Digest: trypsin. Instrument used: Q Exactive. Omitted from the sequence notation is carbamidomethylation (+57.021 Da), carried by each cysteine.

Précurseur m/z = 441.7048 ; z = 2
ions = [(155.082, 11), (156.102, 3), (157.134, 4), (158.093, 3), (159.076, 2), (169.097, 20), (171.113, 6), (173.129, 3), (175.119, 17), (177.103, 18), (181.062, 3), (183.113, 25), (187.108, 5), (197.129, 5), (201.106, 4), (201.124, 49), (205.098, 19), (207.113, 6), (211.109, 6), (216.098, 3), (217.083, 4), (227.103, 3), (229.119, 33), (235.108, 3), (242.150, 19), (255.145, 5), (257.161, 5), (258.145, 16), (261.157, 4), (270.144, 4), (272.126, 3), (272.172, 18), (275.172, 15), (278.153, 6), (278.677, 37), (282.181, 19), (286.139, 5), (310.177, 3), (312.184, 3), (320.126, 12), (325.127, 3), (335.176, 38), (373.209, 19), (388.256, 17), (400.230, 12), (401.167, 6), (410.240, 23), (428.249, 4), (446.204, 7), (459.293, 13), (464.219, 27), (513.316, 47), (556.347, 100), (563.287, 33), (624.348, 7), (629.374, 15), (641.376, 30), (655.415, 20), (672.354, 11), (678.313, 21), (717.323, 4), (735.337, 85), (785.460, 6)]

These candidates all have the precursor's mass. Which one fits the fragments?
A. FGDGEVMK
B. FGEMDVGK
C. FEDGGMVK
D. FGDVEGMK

D fits best. Tally of matched b and y ions: 6 for A, 3 for B, 1 for C and 8 for D.

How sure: 99%
Fragment matches:
177.10 a2
205.10 b2
272.13 GDV internal
278.15 y2
286.14 VEG internal
320.13 b3
335.18 y3
401.17 GDVE internal
446.20 y4-H2O
464.22 y4
563.29 y5
678.31 y6
717.32 y7-H2O
735.34 y7